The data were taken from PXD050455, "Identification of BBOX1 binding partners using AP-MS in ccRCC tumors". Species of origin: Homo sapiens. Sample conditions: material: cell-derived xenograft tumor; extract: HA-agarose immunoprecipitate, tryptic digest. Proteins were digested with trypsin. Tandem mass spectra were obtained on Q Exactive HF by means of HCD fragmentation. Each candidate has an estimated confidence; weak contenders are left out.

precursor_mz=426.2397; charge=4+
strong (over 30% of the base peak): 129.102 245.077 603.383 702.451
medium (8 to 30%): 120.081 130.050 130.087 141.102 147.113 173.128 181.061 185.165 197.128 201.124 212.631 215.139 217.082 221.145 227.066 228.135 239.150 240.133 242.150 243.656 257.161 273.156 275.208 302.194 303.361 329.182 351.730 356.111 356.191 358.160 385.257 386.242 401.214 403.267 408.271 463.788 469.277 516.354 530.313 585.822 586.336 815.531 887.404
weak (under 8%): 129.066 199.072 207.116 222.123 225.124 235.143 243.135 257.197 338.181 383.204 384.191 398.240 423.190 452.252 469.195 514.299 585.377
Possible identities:
1. [Carbamidomethyl]-SKQLEDELVSLQKK, probability 50%
2. SK[Carbamidomethyl]QLEDELVSLQKK, probability 25%
These differ only in where the modification sits.
Neutral mass: 1700.930 Da
Identified fragments, taking the likeliest candidate: {"y1-H2O": 129.102, "y1-NH3": 130.087, "y1": 147.113, "internal SL-CO": 173.128, "internal SL": 201.124, "internal LE-CO": 215.139, "internal ED-CO": 217.082, "internal LE-H2O": 225.124, "internal ED-H2O": 227.066, "internal QL": 242.150, "internal LE": 243.135, "internal ED": 245.077, "internal KQ": 257.161, "y2-H2O": 257.197, "b2": 273.156, "y2": 275.208, "y5++": 302.194, "internal SLQ": 329.182, "y6++": 351.730, "internal LED": 358.160, "b3-H2O": 383.204, "b3-NH3": 384.191, "y3-H2O": 385.257, "y3-NH3": 386.242, "b3": 401.214, "y3": 403.267, "y7++": 408.271, "y8-H2O++": 463.788, "b4": 514.299, "y4": 516.354, "y9++": 530.313, "y5-H2O": 585.377, "y10-H2O++": 585.822, "y5": 603.383, "y6": 702.451, "y7": 815.531, "b7": 887.404}